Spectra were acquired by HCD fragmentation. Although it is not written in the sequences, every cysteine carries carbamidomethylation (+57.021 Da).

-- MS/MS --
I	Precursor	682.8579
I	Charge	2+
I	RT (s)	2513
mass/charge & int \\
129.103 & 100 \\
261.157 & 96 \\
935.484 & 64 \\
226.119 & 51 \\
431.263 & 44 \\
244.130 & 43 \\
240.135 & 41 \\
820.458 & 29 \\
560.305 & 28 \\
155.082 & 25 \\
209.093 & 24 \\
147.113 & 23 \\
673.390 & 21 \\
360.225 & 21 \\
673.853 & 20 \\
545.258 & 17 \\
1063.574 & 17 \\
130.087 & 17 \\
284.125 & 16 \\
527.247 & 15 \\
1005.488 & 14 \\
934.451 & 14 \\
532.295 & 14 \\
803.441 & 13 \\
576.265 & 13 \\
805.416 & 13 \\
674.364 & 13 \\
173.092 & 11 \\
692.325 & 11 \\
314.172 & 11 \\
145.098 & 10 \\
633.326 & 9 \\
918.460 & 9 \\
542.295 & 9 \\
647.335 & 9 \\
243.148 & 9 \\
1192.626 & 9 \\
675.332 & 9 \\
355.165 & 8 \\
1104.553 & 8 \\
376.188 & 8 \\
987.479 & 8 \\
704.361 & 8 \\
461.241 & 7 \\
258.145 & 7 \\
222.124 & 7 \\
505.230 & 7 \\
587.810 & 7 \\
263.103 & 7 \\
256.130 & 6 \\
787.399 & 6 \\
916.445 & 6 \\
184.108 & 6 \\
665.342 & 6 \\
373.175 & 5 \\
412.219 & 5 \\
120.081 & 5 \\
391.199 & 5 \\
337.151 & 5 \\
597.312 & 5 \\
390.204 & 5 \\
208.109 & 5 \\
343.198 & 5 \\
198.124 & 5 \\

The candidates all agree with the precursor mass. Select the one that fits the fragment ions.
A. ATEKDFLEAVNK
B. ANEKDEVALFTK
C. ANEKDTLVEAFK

Answer: A, ATEKDFLEAVNK. b and y ions matched in the spectrum: 19 for A, 2 for B and 2 for C.

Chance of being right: 0.99
Peak identities:
y_1 +K: 147.113
y_2 +N: 261.157
y_3 +V: 360.225
y_4 +A: 431.263
y_5 +E: 560.305
y_6 +L: 673.390
y_7 +F: 820.458
y_8 +D: 935.484
y_9 +K: 1063.574
y_9^2+: 532.295
y_10 +E: 1192.626
y_11^2+ +T: 647.335
b_2 +AT: 173.092
b_5 +EKD: 545.258
b_6 +F: 692.325
b_7 +L: 805.416
b_8 +E: 934.451
b_9 +A: 1005.488
b_10 +V: 1104.553
y_1-18: 129.103
y_1-17: 130.087
y_2-17: 244.130
y_3-17: 343.198
y_5-18: 542.295
y_7-17: 803.441
y_8-17: 918.460
y_10-18^2+: 587.810
b_2-18: 155.082
b_3-18: 284.125
b_4-18: 412.219
b_5-18: 527.247
b_7-18: 787.399
b_8-18: 916.445
b_9-18: 987.479
a_2: 145.098
prec-18^2+: 673.853
internal EK-18: 240.135
internal EK: 258.145
internal DF: 263.103
internal LEA: 314.172
internal EKD-18: 355.165
internal EKD: 373.175
internal DFL: 376.188
internal FLE: 390.204
internal KDF: 391.199
internal FLEA: 461.241
internal DFLE: 505.230
immonium F: 120.081